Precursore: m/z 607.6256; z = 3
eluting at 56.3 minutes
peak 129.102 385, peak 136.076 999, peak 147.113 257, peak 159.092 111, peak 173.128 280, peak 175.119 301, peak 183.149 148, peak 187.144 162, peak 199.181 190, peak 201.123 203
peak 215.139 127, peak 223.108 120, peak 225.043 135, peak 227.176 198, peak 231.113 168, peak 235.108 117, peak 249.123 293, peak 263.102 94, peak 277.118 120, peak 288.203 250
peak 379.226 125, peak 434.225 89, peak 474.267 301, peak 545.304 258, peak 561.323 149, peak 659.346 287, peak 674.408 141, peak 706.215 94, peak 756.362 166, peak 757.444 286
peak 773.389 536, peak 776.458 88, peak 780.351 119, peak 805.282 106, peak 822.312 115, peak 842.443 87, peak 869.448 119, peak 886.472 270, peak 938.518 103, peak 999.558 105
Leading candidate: FDDNAC[Carbamidomethyl]VLLNNAGELR 50% or FDDNAC[Carbamidomethyl]VLLNNAGEIR 50%
Observed mass: 1819.855 Da
Peaks accounted for (top candidate): 175.119 [y1+], 235.108 [a2+], 263.102 [b2+], 288.203 [y2+], 474.267 [y4+], 545.304 [y5+], 659.346 [y6+], 706.215 [b6-NH3+], 756.362 [y7-NH3+], 773.389 [y7+], 805.282 [b7-NH3+], 822.312 [b7+], 869.448 [y8-NH3+], 886.472 [y8+], 999.558 [y9+]

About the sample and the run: The proteins had been digested by trypsin. The spectra were recorded on Q Exactive HF.